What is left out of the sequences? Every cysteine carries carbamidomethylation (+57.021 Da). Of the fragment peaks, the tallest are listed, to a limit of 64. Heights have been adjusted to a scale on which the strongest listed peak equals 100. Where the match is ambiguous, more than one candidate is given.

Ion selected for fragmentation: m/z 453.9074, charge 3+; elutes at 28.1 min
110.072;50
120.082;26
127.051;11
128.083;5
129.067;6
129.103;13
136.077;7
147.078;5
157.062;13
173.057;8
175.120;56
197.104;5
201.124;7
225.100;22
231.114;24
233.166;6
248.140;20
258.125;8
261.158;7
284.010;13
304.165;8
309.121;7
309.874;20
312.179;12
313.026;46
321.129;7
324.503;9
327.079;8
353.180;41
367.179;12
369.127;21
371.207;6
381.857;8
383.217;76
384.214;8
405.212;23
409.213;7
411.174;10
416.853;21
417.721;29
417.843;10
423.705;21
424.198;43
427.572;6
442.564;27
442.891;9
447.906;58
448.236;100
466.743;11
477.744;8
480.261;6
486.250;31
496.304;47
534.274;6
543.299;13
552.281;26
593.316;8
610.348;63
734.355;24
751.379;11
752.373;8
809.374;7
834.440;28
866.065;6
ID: QFLHSHNIAHR
Match confidence: 99%
Chemical formula: C60H90N22O15 | Error: +3.5 ppm | From protein: MAP kinase-activated protein kinase 3 (MAPKAPK3, Q16644) | Location: 155-165 | Species: Homo sapiens | Measured neutral mass: 1358.700 Da
What each peak is:
H immonium 110.072
F immonium 120.082
y1+ 175.120
internal HS-CO 197.104
internal HS 225.100
a2+ 248.140
b2-H2O+ 258.125
y2+ 312.179
y8+++ 324.503
b6-NH3++ 367.179
b3-H2O+ 371.207
y3+ 383.217
y7-NH3++ 409.213
y7++ 417.721
b7-H2O++ 423.705
b7-NH3++ 424.198
prec-H2O+++ 447.906
prec-NH3+++ 448.236
y8-NH3++ 477.744
y8++ 486.250
y4+ 496.304
y9-NH3++ 534.274
y5-NH3+ 593.316
y5+ 610.348
y7+ 834.440

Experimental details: The sample analysed here came from Homo sapiens. Fragmentation was done with HCD.